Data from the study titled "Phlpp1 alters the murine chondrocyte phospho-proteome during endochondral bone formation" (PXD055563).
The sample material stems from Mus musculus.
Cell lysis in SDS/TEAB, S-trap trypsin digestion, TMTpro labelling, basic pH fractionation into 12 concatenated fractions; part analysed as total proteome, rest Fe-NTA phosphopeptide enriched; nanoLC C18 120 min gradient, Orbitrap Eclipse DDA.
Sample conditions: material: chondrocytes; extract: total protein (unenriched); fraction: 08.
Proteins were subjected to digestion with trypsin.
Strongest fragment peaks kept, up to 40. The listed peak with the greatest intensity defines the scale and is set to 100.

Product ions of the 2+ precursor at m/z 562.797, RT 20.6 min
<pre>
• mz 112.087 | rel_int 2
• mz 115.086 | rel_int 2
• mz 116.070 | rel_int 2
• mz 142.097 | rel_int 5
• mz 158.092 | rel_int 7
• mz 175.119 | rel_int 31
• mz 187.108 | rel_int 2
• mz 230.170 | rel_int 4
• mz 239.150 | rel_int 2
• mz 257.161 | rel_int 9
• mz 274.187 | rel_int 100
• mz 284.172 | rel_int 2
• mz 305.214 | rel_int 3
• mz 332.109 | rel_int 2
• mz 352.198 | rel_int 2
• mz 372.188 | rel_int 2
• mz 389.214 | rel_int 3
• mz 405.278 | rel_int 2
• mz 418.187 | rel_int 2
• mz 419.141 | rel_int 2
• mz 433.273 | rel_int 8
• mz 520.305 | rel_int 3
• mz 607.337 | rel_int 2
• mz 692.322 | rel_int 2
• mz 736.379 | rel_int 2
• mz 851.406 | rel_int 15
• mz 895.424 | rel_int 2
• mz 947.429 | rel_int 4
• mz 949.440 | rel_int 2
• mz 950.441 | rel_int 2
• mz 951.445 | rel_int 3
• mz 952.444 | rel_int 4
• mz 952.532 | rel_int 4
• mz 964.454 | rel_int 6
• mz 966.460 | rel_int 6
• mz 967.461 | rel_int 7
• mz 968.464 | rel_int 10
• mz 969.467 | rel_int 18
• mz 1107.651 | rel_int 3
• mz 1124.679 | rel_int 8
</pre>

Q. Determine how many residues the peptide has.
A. Peptide length = 7 residues.

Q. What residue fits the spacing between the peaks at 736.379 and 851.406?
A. Observed difference: 115.027. Matching residue: aspartate (D). Residue mass: 115.027.

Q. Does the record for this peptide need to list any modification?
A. Yes. On the peptide: a TMTpro tag on the N-terminus.

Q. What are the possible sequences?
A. (tmtpro)-QSSEDVR [99%]

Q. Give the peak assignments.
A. imm(R-NH3) at 112.087 | y1-NH3 at 158.092 | y1 at 175.119 | y2-NH3 at 257.161 | y2 at 274.187 | tag ion at 305.214 | int SED at 332.109 | y3-NH3 at 372.188 | y3 at 389.214 | a1 at 405.278 | int SSED at 419.141 | b1 at 433.273 | b2 at 520.305 | b3 at 607.337 | y6 at 692.322 | b4 at 736.379 | b5 at 851.406

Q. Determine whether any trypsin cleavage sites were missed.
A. There are none.

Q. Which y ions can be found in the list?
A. y1, y2, y3 and y6.